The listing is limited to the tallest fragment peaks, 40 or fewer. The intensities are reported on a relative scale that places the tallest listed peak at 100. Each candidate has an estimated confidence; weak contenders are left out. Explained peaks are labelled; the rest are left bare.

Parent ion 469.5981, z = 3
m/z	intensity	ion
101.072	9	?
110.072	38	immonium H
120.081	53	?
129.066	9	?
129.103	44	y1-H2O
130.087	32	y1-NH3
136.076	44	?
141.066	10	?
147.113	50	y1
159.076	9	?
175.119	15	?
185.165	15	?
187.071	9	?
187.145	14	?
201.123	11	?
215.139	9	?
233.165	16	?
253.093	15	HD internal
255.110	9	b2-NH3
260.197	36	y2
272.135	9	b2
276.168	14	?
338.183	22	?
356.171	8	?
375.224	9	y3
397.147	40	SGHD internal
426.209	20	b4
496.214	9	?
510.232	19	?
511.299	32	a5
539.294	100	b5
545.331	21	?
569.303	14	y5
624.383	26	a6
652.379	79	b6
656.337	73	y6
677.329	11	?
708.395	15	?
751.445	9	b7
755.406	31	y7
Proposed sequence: DRPGILVSGHDLK
P(correct): 99%
Modified residues: none
Precursor mass error: +3.3 ppm
Explained intensity: 66%
Cleavages seen: 9 of 12
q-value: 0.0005

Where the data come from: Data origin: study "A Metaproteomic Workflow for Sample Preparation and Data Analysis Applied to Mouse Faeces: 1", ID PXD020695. Sample details: organism: mouse gut metagenome; material: faeces. Proteolytic enzyme: trypsin. The fragmentation method was HCD, and the measurements were made on Q Exactive HF.